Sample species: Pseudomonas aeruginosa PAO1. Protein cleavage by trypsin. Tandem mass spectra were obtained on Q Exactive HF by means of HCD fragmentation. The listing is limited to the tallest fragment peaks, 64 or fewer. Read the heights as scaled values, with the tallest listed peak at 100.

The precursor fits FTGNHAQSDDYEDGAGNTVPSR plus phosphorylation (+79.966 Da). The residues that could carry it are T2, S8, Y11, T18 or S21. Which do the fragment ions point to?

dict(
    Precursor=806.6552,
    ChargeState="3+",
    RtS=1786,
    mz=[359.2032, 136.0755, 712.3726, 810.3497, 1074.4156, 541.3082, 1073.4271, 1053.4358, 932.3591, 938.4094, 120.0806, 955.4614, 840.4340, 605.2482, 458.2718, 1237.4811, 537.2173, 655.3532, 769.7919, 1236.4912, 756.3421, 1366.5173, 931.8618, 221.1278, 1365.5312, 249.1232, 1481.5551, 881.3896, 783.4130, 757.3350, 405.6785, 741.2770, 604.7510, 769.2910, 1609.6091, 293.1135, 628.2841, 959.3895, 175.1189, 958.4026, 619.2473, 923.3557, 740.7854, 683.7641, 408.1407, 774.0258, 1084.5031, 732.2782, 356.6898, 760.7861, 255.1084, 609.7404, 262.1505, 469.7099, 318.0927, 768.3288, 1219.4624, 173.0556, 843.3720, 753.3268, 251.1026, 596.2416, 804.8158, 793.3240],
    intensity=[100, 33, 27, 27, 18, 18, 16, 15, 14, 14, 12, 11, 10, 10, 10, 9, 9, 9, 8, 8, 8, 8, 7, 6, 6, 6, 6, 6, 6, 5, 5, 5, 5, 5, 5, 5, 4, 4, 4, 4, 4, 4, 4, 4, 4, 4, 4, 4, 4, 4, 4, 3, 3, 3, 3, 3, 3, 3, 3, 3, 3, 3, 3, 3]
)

Localization to T18 is in line with y2 at 262.1505, y3 at 359.2032 and y4 at 458.2718; localization to S21 is not. y7 at 810.3497, y9 at 938.4094 and y10 at 1053.4358 can be explained by T18 but not by Y11. Placement on T18 fits y7 at 810.3497, y9 at 938.4094 and y10 at 1053.4358; placement on S8 does not. Modification site T18, peptide FTGNHAQSDDYEDGAGNT[Phospho]VPSR.

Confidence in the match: 99%
Peak annotations:
ion	m/z
immonium F	120.0806
immonium Y	136.0755
int(DG)	173.0556
y1	175.1189
a2	221.1278
b2	249.1232
y2	262.1505
int(YE)	293.1135
int(SDD)	318.0927
y7-98^2+	356.6898
y3	359.2032
y7^2+	405.6785
int(DYE)	408.1407
y4	458.2718
y9^2+	469.7099
b10^2+	537.2173
y5-98	541.3082
b11-18^2+	609.7404
b6	628.2841
y6-98	655.3532
y7-98	712.3726
b13^2+	740.7854
y6	753.3268
b7	756.3421
b14-17^2+	760.7861
b14^2+	769.2910
b14^2+ isotope	769.7919
y8-98	783.4130
y7-17	793.3240
b15^2+	804.8158
y7	810.3497
y9-98	840.4340
b8	843.3720
y8	881.3896
b18-98^2+	931.8618
b18-98^2+ isotope	932.3591
y9	938.4094
y10-98	955.4614
b9	958.4026
y10	1053.4358
b10	1073.4271
y11-98	1084.5031
b11-17	1219.4624
b11	1236.4912
b12	1365.5312